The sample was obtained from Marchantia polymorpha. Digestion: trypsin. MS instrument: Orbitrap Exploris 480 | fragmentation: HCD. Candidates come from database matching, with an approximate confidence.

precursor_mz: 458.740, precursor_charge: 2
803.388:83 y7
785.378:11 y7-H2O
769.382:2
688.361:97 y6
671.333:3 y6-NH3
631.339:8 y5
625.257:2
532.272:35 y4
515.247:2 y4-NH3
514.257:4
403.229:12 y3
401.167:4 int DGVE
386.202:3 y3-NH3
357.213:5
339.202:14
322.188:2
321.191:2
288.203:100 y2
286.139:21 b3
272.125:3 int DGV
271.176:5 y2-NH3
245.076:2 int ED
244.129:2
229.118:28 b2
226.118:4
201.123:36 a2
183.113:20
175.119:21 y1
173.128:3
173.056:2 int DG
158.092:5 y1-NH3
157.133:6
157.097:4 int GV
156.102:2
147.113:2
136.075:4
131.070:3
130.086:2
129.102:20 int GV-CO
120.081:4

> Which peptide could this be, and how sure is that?
LDGVEDLR
Posterior probability: 0.99